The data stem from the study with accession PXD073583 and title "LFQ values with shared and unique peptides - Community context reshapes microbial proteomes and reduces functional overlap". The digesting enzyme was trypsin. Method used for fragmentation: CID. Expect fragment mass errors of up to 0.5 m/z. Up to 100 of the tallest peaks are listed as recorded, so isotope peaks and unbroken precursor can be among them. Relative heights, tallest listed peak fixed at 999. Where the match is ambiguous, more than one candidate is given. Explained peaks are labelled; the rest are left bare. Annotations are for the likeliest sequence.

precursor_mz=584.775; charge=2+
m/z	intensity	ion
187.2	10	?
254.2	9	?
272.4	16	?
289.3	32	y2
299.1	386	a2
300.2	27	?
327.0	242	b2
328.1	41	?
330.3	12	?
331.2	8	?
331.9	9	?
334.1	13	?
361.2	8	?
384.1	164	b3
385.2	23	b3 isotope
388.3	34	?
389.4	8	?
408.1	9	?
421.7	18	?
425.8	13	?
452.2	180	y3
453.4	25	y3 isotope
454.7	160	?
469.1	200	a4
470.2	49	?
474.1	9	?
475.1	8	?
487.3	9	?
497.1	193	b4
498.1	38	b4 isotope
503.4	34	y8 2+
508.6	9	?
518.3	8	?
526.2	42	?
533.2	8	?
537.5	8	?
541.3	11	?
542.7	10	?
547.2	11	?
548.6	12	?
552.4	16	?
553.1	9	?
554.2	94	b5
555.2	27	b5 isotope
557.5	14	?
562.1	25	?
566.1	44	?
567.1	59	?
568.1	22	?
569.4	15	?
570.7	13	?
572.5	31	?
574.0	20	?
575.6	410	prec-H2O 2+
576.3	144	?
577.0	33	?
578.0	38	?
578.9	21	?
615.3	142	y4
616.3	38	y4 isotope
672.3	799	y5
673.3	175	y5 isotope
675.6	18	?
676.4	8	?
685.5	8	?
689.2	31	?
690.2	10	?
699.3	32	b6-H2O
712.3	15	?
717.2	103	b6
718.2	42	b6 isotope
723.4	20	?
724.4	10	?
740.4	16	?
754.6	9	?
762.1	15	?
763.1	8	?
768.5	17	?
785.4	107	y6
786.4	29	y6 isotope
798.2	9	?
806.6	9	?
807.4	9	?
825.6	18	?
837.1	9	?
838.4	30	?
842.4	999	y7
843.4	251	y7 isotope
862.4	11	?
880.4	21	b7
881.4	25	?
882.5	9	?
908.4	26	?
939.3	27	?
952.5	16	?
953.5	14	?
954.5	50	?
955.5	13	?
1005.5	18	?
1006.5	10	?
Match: YYGLGYYNR
Match probability: 0.99
Theoretical neutral mass: 1167.5349 Da; Intensity explained: 75%; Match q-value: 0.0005; Source protein: Multiple sugar transport system substrate-binding protein (SAMN02745229_01490, A0A1M5YHI3); Location: 205-213; Precursor neutral mass: 1167.535 Da; Order not fixed by the main ion series: N8-R9